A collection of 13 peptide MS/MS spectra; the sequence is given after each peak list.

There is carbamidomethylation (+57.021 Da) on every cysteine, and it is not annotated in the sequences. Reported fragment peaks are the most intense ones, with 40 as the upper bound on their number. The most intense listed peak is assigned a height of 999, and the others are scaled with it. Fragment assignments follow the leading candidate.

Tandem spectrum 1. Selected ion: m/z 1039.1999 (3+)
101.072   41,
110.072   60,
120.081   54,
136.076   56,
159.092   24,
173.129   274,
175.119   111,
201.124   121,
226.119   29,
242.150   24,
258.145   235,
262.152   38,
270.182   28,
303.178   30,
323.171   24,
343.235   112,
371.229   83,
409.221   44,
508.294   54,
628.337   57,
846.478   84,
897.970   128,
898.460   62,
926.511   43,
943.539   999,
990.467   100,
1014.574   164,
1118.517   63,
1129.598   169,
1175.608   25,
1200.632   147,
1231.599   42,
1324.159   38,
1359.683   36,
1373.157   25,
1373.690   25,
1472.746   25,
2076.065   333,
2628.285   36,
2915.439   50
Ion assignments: y1 175.119, y2 262.152, y3 409.221, y4 508.294, y7 846.478, y8 943.539, y9 1014.574, y10 1129.598, y11 1200.632, b2 201.124, b3 258.145, b4 371.229, y8-17 926.511, y24-18 2628.285, a2 173.129, a4 343.235, internal PQ 226.119, internal QL 242.150, internal VGI 270.182, internal PPQ 323.171, imm Q 101.072, imm H 110.072, imm F 120.081, imm Y 136.076, imm W 159.092
Best match: TVGIVSNTAVYHWSLDTAADAPPQLVFSR
Confidence: fairly high, 90%
Competing matches: none close

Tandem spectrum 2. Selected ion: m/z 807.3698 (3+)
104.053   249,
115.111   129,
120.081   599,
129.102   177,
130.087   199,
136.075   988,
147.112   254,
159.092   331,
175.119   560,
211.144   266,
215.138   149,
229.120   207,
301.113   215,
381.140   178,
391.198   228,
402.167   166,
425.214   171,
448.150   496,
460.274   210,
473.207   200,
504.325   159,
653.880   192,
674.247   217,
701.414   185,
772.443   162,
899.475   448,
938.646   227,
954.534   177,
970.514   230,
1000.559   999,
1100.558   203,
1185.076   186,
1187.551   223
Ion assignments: y1 147.112, y4 460.274, y6 701.414, y7 772.443, y9 1000.559, b3 301.113, b4 448.150, b6 674.247, y1-18 129.102, y1-17 130.087, imm M 104.053
Best match: NADM[+15.9949]PEDMQSDAVEVALQALEK
Confidence: fairly high, 85%
Competing matches: none close

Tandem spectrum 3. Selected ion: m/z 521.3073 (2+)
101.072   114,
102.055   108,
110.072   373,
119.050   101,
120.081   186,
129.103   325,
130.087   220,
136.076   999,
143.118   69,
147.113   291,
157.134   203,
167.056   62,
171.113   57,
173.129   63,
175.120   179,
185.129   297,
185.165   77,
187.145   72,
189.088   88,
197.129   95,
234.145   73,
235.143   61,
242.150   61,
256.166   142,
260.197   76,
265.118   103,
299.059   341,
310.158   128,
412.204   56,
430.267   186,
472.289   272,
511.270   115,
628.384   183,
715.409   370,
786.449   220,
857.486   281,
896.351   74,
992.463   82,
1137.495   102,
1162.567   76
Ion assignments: y1 175.120, y4 472.289, y6 628.384, y7 715.409, y8 786.449, y9 857.486, b2 185.129, b3 256.166, a2 157.134
Best match: LAAASGVPSIR
Confidence: high, 99%
Competing matches: none close

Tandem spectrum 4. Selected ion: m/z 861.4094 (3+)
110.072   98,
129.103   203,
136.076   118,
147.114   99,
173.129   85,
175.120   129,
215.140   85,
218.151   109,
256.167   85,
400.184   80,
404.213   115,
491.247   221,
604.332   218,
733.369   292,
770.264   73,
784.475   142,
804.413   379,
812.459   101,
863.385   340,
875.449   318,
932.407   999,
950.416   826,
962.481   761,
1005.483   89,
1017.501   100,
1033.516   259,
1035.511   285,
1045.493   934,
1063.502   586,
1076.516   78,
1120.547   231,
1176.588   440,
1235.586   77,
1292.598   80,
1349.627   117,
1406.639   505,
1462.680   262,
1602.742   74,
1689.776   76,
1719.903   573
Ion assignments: y1 147.114, y2 218.151, y4 404.213, y5 491.247, y6 604.332, y7 733.369, y8 804.413, y9 875.449, y10 962.481, y11 1033.516, y12 1120.547, y13 1235.586, y14 1292.598, y15 1349.627, y16 1406.639, b8 863.385, b9 950.416, b10 1063.502, b11 1176.588, b15 1462.680, y1-18 129.103, b9-18 932.407, b10-18 1045.493, b17-18 1602.742, b18-18 1689.776, a10 1035.511, imm H 110.072
Best match: GTHEHGLMSIIGGGDSASAAELSGEAK
Confidence: high, 99%
Competing matches: none close

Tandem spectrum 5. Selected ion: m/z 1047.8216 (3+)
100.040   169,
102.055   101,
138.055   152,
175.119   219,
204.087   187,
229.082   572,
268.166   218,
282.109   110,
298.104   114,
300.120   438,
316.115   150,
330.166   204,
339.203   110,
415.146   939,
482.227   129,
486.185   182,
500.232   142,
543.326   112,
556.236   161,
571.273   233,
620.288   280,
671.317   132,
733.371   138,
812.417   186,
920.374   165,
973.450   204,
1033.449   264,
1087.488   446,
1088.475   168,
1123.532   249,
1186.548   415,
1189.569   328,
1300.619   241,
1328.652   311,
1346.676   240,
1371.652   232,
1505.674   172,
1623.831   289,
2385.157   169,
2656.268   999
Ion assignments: y1 175.119, y7 671.317, y11 973.450, y12 1087.488, y13 1186.548, y18 1623.831, y18^2+ 812.417, y28 2656.268, y28^2+ 1328.652, b1 100.040, b2 229.082, b3 300.120, b4 415.146, b5 486.185, b3-18 282.109, internal PVA 268.166, internal EAD-18 298.104, internal EAD 316.115, internal PVAA 339.203, internal PSGGQE 556.236, imm E 102.055
Best match: [+42.0106]-GEADAPSGGQESNYLPVAAVVNSGSASGSGAHR
Confidence: fairly high, 90%
Competing matches: none close

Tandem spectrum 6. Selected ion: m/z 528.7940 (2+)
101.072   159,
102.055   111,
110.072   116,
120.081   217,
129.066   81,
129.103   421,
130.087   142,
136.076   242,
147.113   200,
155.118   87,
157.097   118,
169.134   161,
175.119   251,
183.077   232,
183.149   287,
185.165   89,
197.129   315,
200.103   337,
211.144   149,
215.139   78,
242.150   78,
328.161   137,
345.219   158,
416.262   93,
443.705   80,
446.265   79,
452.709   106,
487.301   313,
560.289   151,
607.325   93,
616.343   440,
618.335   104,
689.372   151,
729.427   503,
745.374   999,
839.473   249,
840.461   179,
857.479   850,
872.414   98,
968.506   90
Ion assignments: y1 175.119, y4 416.262, y5 487.301, y6 616.343, y7 729.427, y8 857.479, b2 200.103, b3 328.161, y8-18 839.473, y8-17 840.461, b2-17 183.077, internal AG 129.066, internal QL 242.150, imm Q 101.072, imm E 102.055
Best match: AQQLEAAGLR
Confidence: high, 99%
Competing matches: none close

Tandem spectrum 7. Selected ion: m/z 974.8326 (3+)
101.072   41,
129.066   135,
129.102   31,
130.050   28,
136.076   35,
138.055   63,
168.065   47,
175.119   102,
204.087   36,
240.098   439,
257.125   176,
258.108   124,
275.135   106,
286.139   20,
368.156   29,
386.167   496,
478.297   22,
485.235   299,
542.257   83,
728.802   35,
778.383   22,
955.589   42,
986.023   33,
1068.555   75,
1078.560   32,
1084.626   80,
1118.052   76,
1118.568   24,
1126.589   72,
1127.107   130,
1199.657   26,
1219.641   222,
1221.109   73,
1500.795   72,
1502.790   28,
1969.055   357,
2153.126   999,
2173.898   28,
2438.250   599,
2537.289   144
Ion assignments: y1 175.119, y8 955.589, y8^2+ 478.297, y9 1084.626, y10 1199.657, y17 1969.055, y19 2153.126, y20^2+ 1126.589, y22 2438.250, y22^2+ 1219.641, y23 2537.289, b1 130.050, b2 258.108, b3 386.167, b4 485.235, b5 542.257, y19-17^2+ 1068.555, b2-18 240.098, b3-18 368.156, internal QQ 257.125, internal VGE 286.139, imm Q 101.072, imm Y 136.076
Best match: [+42.0106]-SQQVGEVPSPYAHSTLDEPVLETIKR
Confidence: fairly high, 90%
Competing matches: none close

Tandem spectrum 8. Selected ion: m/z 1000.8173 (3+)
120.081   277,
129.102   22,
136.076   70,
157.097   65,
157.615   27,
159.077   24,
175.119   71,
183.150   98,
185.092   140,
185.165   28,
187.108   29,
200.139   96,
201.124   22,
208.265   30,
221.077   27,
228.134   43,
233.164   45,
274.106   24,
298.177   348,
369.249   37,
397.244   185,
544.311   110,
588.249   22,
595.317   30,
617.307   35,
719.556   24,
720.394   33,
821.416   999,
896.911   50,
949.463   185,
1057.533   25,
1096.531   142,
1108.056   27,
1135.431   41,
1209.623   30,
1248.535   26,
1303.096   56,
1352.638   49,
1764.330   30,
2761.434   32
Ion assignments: y1 175.119, y5 595.317, y7 821.416, y8 949.463, y9 1096.531, y10 1209.623, b2 185.092, b3 298.177, b4 397.244, b5 544.311, a2 157.097, a4 369.249, internal GT 159.077, internal VS 187.108, imm F 120.081
Best match: SPIVFIGTGEHFDDFELFQPESFVSR
Confidence: fairly high, 90%
Competing matches: none close

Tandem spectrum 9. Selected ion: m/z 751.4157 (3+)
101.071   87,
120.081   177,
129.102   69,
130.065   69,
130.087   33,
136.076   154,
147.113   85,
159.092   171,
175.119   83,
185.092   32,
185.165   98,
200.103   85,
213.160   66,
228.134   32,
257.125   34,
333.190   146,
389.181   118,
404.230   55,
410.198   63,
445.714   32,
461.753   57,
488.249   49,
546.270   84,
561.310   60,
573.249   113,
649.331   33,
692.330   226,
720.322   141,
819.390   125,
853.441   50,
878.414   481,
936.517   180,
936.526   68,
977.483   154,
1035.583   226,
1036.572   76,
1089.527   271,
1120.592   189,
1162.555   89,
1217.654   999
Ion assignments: y1 147.113, y8 936.517, y11 1217.654, b2^2+ 129.102, b8^2+ 461.753, b9 1035.583, y1-17 130.087, imm F 120.081
Best match: KKPNPLDELPPSPFVLDAFK
Confidence: fairly high, 90%
Competing matches: none close

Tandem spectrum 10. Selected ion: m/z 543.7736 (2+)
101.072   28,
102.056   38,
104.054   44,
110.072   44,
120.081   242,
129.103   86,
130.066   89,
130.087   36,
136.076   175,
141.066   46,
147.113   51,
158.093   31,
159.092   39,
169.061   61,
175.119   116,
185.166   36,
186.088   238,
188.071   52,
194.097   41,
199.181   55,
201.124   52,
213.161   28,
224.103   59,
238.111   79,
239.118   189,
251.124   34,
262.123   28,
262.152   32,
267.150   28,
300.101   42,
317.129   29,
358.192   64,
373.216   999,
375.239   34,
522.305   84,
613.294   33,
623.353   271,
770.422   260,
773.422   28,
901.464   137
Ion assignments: y1 175.119, y2 262.152, y3 375.239, y4 522.305, y5 623.353, y6 770.422, y7 901.464, b2 186.088, b3 317.129, b2-17 169.061, b3-17 300.101, a2 158.093, imm M 104.054, imm F 120.081
Best match: ANMFTFISR
Confidence: high, 99%
Competing matches: none close

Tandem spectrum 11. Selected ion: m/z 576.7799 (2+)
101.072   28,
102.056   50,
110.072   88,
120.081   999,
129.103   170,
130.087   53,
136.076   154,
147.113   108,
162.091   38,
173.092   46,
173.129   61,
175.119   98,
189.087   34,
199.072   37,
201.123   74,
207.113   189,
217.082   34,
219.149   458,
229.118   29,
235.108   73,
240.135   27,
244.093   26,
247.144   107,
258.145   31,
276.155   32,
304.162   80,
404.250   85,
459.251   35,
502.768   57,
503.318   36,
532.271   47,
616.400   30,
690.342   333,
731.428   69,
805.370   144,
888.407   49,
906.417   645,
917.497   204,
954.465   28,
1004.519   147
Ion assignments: y1 175.119, y2 304.162, y4 532.271, y6 690.342, y7 805.370, y8 906.417, b2 247.144, y8-18 888.407, a2 219.149, internal VT-28 173.129, internal TD-28 189.087, internal TD-18 199.072, internal VT 201.123, internal TD 217.082, internal VE 229.118, internal GTV-18 240.135, internal GTV 258.145, imm E 102.056, imm F 120.081
Best match: FVTDGTVEER
Confidence: high, 99%
Competing matches: none close

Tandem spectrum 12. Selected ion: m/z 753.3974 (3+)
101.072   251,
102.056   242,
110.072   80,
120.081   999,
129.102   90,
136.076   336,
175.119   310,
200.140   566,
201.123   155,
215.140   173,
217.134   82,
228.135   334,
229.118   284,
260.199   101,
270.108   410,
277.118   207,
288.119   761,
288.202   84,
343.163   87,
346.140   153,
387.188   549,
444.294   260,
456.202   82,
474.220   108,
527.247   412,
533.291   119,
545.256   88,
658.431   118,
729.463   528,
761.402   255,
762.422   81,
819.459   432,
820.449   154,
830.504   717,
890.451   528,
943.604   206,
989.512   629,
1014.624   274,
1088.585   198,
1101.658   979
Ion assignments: y2 260.199, y5 533.291, y7 761.402, y8 890.451, y9 989.512, y10 1088.585, b2 228.135, b3 343.163, y1-18 129.102, a2 200.140, internal ISGE 387.188, imm Q 101.072, imm E 102.056
Best match: NIDLLTGSEVQVVEDISGELK
Confidence: fairly high, 90%
Competing matches: none close

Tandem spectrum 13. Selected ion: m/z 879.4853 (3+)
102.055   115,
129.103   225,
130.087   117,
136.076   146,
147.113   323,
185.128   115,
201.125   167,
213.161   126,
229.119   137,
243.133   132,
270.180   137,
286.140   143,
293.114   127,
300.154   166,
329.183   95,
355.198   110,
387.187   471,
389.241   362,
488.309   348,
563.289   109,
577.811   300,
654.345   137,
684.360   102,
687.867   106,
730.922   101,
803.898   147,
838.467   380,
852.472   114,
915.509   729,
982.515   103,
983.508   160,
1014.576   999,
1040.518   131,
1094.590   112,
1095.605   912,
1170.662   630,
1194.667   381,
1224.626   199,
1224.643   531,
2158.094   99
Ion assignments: y1 147.113, y3 389.241, y4 488.309, y8 915.509, y9 1014.576, y11 1170.662, b3 286.140, b4 387.187, b10 1040.518, b12 1224.643, y1-18 129.103, y1-17 130.087, b17-18^2+ 852.472, internal LA 185.128, internal VL 213.161, internal DL 229.119, internal LE 243.133, internal AVV 270.180, internal DLA 300.154, internal PEK 355.198, internal PEKDLA 654.345, imm E 102.055
Best match: ADVTPEKDLALALEGVVEQAVVLEK
Confidence: fairly high, 90%
Competing matches: none close

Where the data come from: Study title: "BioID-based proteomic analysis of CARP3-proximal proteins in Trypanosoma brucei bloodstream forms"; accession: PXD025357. The sample was taken from Trypanosoma brucei. The digestion used trypsin. MS/MS acquired on Q Exactive. Fragment peaks have been charge-reduced to 1+ wherever their charge could be determined.